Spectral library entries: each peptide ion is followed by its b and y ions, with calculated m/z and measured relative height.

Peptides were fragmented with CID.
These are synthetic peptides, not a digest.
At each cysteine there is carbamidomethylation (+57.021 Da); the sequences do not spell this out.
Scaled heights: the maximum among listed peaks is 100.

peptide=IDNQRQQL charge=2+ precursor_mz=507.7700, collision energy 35
229.1183	17	b2
260.1605	7	y2
314.1641	1	b5²⁺
336.6930	1	y5²⁺
343.1612	5	b3
378.1934	10	b6²⁺
388.2191	6	y3
393.7145	37	y6²⁺
442.2227	100	b7²⁺
451.2279	14	y7²⁺
471.2198	10	b4
544.3202	30	y4
627.3209	21	b5
672.3787	12	y5
755.3795	35	b6
786.4217	36	y6
883.4380	7	b7
901.4486	16	y7

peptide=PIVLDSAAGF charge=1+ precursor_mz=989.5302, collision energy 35
310.2125	4	b3
423.2966	8	b4
452.2140	2	y5
538.3235	48	b5
567.2409	4	y6
625.3555	10	b6
680.3250	10	y7
696.3926	41	b7
767.4298	100	b8
779.3934	12	y8
824.4512	77	b9
892.4775	2	y9

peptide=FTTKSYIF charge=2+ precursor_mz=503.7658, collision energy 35
166.0863	37	y1
249.1234	17	b2
279.1703	7	y2
350.1711	1	b3
364.6843	8	b6²⁺
379.7078	1	y6²⁺
421.2263	29	b7²⁺
430.2316	4	y7²⁺
442.2336	2	y3
478.2660	3	b4
529.2657	1	y4
565.2980	2	b5
657.3607	3	y5
728.3614	22	b6
758.4083	36	y6
841.4454	100	b7
859.4560	4	y7

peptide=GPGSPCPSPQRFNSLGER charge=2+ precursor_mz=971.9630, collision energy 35
304.1616	1	y2
361.1830	1	y3
396.1878	3	b5
474.2671	7	y4
556.2184	5	b6
561.2991	30	y5
634.7957	1	b12²⁺
653.2712	3	b7
675.3420	5	y6
694.3575	14	y12²⁺
735.3331	3	b14²⁺
740.3032	4	b8
822.4105	23	y7
837.3560	3	b9
866.4152	41	y15²⁺
884.9072	5	b17²⁺
894.9260	100	y16²⁺
943.4523	7	y17²⁺
965.4146	12	b10
1121.5156	8	b11
1203.6229	3	y10
1268.5841	4	b12
1382.6270	5	b13
1387.7076	3	y12
1469.6591	3	b14
1582.7430	3	b15
1768.8071	19	b17
1788.8446	5	y16

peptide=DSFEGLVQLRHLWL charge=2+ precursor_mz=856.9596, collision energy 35
318.1812	4	y2
431.2653	2	y3
479.1772	2	b4
532.8218	2	y8²⁺
536.1987	3	b5
568.3242	7	y4
573.3011	3	b10²⁺
589.3638	1	y9²⁺
617.8746	8	y10²⁺
641.8306	53	b11²⁺
649.2828	8	b6
682.3959	5	y11²⁺
698.3726	100	b12²⁺
724.4253	26	y5
748.3512	6	b7
755.9301	7	y12²⁺
791.4122	100	b13²⁺
799.4461	36	y13²⁺
837.5094	19	y6
876.4098	2	b8
965.5679	31	y7
989.4938	5	b9
1064.6364	24	y8
1145.5950	25	b10
1177.7205	4	y9
1234.7419	11	y10
1282.6538	16	b11
1363.7844	1	y11
1395.7379	15	b12

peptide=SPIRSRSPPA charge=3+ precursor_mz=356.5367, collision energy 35
185.0921	9	b2
187.1077	11	y2
284.1605	23	y3
298.1761	6	b3
349.2088	14	b6²⁺
371.1925	3	y4
385.7170	11	y7²⁺
392.7249	31	b7²⁺
441.2512	37	b8²⁺
442.2591	100	y8²⁺
489.7776	14	b9²⁺
490.7854	94	y9²⁺

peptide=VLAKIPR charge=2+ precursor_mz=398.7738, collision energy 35
175.1190	2	y1
213.1598	27	b2
257.1790	3	y4²⁺
272.1717	14	y2
284.1969	6	b3
292.6976	55	y5²⁺
349.2396	57	y6²⁺
385.2558	32	y3
412.2918	3	b4
513.3508	26	y4
525.3759	5	b5
584.3879	100	y5
697.4719	3	y6

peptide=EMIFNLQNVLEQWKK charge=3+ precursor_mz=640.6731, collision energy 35
261.0904	2	b2
359.6978	1	y5²⁺
416.2398	2	y6²⁺
522.7955	5	y8²⁺
586.8248	10	y9²⁺
700.3882	61	y11²⁺
718.3882	1	y5
773.9225	100	y12²⁺
830.4645	22	y13²⁺
831.4723	6	y6
1044.5836	1	y8

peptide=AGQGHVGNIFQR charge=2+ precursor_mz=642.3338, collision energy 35
303.1775	4	y2
314.1459	2	b4
450.2459	16	y3
451.2048	22	b5
485.7645	13	y8²⁺
514.2752	16	y9²⁺
550.2732	50	b6
555.2780	5	b11²⁺
563.3300	6	y4
578.3045	10	y10²⁺
606.8152	15	y11²⁺
607.2947	11	b7
677.3729	13	y5
721.3376	6	b8
734.3944	100	y6
833.4628	51	y7
834.4217	21	b9
970.5217	10	y8
981.4901	6	b10
1027.5432	12	y9
1109.5487	9	b11

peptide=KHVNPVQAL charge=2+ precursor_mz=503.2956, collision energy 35
203.1390	11	y2
266.1612	3	b2
331.1976	7	y3
338.2005	1	b6²⁺
365.2296	16	b3
402.2298	25	b7²⁺
430.2660	2	y4
437.7483	100	b8²⁺
439.2481	2	y8²⁺
479.2725	17	b4
527.3188	26	y5
641.3617	16	y6
675.3937	18	b6
740.4301	2	y7
803.4523	27	b7
874.4894	4	b8